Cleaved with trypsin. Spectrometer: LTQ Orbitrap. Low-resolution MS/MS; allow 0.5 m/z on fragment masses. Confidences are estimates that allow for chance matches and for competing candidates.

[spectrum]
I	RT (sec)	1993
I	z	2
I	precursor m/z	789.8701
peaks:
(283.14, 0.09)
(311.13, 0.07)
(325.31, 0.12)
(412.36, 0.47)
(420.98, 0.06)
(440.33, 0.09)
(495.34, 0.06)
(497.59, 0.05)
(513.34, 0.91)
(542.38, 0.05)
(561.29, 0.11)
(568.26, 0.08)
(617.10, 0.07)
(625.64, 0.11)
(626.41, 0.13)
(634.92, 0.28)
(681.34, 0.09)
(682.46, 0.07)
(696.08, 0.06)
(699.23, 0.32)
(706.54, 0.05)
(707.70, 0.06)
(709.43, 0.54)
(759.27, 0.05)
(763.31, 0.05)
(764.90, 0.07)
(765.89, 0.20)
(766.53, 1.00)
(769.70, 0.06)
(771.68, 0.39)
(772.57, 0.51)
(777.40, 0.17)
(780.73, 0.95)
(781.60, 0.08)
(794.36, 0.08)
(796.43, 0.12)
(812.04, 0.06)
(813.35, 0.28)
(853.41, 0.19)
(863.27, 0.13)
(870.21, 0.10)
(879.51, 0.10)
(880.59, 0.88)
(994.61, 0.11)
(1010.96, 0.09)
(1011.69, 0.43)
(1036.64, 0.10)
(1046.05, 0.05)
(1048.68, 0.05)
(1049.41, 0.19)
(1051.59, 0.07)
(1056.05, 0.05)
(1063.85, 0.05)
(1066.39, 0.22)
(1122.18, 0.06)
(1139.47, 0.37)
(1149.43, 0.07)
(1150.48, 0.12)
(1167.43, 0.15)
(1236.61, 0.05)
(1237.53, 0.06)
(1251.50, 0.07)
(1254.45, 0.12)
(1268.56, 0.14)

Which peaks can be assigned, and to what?
y3 +GSR(+6.02) 325.31, y5 +TS 513.34, y7 +PV 709.43, y8 +G 766.53, y9 +N 880.59, y10 +M 1011.69, y11 +Q 1139.47, y12 +E 1268.56, y12^2+ 634.92, b2 +FY 311.13, b3 +E 440.33, b4 +Q 568.26, b5 +M 699.23, b6 +N 813.35, b7 +G 870.21, b9 +PV 1066.39, b10 +T 1167.43, b11 +S 1254.45, y5-H2O 495.34, y12-NH3 1251.50, b5-H2O 681.34, b6-NH3 796.43, b7-NH3 853.41, b9-H2O 1048.68, b9-NH3 1049.41, b10-H2O 1149.43, b10-NH3 1150.48, b11-H2O 1236.61, b11-NH3 1237.53, a2 283.14, y4 or a3 412.36, prec-H2O^2+ 780.73

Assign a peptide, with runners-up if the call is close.
- FYEQMNGPVTSGSR(+6.02) (prob. 99%)

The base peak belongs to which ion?
The ion y8 accounts for m/z 766.53: the last 8 residues (GPVTSGSR), charge 1+.

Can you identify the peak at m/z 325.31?
The peak at m/z 325.31 is the ion y3, which here means the last 3 residues (GSR), charge 1+.

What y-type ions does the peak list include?
y3, y5, y7, y8, y9, y10, y11 and y12.

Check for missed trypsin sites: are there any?
No.